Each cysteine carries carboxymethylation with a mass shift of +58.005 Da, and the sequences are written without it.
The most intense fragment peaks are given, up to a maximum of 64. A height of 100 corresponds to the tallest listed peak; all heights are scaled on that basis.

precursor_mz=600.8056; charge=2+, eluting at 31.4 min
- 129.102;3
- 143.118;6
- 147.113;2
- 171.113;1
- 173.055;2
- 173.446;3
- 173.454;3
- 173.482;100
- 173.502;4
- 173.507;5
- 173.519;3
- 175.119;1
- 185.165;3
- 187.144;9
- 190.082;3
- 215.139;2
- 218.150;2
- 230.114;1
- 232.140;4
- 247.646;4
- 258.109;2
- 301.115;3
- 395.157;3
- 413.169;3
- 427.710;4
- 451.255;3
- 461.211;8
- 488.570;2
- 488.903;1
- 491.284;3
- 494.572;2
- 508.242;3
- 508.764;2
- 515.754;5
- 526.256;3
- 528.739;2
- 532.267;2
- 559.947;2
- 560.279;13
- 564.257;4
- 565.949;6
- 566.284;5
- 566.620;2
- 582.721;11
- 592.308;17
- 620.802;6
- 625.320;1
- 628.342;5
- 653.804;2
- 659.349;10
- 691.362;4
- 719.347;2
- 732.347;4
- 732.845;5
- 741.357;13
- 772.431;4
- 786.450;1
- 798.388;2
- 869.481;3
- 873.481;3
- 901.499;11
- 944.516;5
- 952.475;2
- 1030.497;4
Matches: {"GLCGAIHSSVAK": "fairly high"}
Bonds covered: 6 of 11
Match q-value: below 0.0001
Measured neutral mass: 1199.597 Da
Order not shown by the fragments: G1-L2, G4-I6, S8-V10
Peak labels:
- 129.102;3 y1-H2O
- 143.118;6 a2
- 147.113;2 y1
- 171.113;1 b2
- 173.055;2 unassigned
- 173.446;3 unassigned
- 173.454;3 unassigned
- 173.482;100 unassigned
- 173.502;4 unassigned
- 173.507;5 unassigned
- 173.519;3 unassigned
- 175.119;1 unassigned
- 185.165;3 unassigned
- 187.144;9 unassigned
- 190.082;3 unassigned
- 215.139;2 unassigned
- 218.150;2 y2
- 230.114;1 unassigned
- 232.140;4 unassigned
- 247.646;4 unassigned
- 258.109;2 unassigned
- 301.115;3 unassigned
- 395.157;3 unassigned
- 413.169;3 unassigned
- 427.710;4 unassigned
- 451.255;3 unassigned
- 461.211;8 unassigned
- 488.570;2 unassigned
- 488.903;1 unassigned
- 491.284;3 y5
- 494.572;2 unassigned
- 508.242;3 unassigned
- 508.764;2 unassigned
- 515.754;5 y10²⁺
- 526.256;3 unassigned
- 528.739;2 unassigned
- 532.267;2 unassigned
- 559.947;2 unassigned
- 560.279;13 unassigned
- 564.257;4 unassigned
- 565.949;6 unassigned
- 566.284;5 unassigned
- 566.620;2 unassigned
- 582.721;11 unassigned
- 592.308;17 unassigned
- 620.802;6 unassigned
- 625.320;1 unassigned
- 628.342;5 y6
- 653.804;2 unassigned
- 659.349;10 unassigned
- 691.362;4 unassigned
- 719.347;2 unassigned
- 732.347;4 unassigned
- 732.845;5 unassigned
- 741.357;13 unassigned
- 772.431;4 unassigned
- 786.450;1 unassigned
- 798.388;2 unassigned
- 869.481;3 y9
- 873.481;3 unassigned
- 901.499;11 unassigned
- 944.516;5 unassigned
- 952.475;2 unassigned
- 1030.497;4 y10

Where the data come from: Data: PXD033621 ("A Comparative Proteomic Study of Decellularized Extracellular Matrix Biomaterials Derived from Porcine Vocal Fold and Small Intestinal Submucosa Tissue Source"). The biological material was derived from Sus scrofa. Sample conditions: material: vocal fold; treatment: decellularized. Proteins were cut into peptides with trypsin. Instrument | Orbitrap Fusion.